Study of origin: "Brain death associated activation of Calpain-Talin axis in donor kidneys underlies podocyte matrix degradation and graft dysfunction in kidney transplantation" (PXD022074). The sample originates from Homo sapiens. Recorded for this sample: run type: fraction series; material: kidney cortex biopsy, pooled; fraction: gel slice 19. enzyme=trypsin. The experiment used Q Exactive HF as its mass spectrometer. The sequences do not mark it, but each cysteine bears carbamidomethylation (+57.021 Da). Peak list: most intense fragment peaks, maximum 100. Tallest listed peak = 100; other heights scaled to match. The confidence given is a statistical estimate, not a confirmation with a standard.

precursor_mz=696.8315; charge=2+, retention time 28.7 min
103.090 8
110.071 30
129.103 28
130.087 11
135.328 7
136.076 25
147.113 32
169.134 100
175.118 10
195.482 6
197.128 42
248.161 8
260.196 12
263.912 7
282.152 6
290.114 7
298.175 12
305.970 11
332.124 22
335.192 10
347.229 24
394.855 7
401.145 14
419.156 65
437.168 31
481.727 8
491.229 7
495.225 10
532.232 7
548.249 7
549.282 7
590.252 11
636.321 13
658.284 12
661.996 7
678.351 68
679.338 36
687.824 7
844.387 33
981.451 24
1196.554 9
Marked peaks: y1 +K at 147.113, y2 +T at 248.161, y3 +S at 335.192, y4 +C at 495.225, y5 +Y at 658.284, y7 +SV at 844.387, y8 +H at 981.451, y8++ at 491.229, y9++ +N at 548.249, y10 +T at 1196.554, b2 +[Delta:H(2)C(2)]-AV at 197.128, b3 +T at 298.175, b5 +NH at 549.282, b6 +S at 636.321, y1-H2O at 129.103, y1-NH3 at 130.087, y10-NH3++ at 590.252, a2 at 169.134, parent-H2O++ at 687.824, Imm-H at 110.071, Imm-Y at 136.076
Likeliest peptide: [Delta:H(2)C(2)]-AVTNHSVYCSTK (90%)
Mods: an acetaldehyde adduct on the N-terminus
Theoretical neutral mass: 1391.6503 Da
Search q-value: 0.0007
From protein: L-xylulose reductase (DCXR, Q7Z4W1)
Taxon: Homo sapiens
Order not fixed by the main ion series: A1-V2